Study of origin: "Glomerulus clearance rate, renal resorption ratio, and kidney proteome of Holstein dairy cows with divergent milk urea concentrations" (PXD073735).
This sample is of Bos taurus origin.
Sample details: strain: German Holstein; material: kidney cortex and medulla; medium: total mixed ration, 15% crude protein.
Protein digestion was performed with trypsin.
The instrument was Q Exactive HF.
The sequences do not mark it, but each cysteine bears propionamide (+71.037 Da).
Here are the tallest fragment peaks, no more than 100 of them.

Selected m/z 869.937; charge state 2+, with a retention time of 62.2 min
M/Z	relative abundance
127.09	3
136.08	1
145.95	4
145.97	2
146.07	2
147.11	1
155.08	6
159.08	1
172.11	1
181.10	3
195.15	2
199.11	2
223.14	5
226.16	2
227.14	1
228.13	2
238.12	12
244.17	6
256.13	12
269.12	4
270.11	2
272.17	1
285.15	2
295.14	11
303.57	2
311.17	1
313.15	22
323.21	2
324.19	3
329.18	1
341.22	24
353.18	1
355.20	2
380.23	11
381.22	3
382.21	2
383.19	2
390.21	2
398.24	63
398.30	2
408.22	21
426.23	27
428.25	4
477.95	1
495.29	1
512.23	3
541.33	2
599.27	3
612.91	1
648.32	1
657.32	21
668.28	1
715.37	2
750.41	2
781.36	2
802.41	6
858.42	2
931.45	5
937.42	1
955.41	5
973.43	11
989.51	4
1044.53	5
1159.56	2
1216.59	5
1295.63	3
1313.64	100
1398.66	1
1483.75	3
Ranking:
#1 GPTGIPGDIESCLSPPK (prob. 99%)
Modifications: only the fixed ones
Theoretical neutral mass: 1737.8607 Da
Matched intensity: 82%
Backbone bonds with an ion: 15 of 16
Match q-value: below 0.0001
Precursor neutral mass: 1737.859 Da
Peak labels: 127.09 -> a2, 147.11 -> y1, 155.08 -> b2, 159.08 -> int TG, 181.10 -> int PT-H2O, 199.11 -> int PT, 226.16 -> y2-H2O, 227.14 -> y2-NH3, 228.13 -> a3, 238.12 -> b3-H2O, 244.17 -> y2, 256.13 -> b3, 270.11 -> int PGD, 285.15 -> a4, 295.14 -> b4-H2O, 313.15 -> b4, 323.21 -> y3-H2O, 324.19 -> y3-NH3, 341.22 -> y3, 383.19 -> int IPGD, 398.24 -> a5, 408.22 -> b5-H2O, 426.23 -> b5, 428.25 -> y4, 512.23 -> int PGDIE, 541.33 -> y5, 599.27 -> int PGDIES, 657.32 -> y12²⁺, 715.37 -> y6, 802.41 -> y7, 931.45 -> y8, 1044.53 -> y9, 1159.56 -> y10, 1216.59 -> y11, 1295.63 -> y12-H2O, 1313.64 -> y12, 1398.66 -> b14, 1483.75 -> y14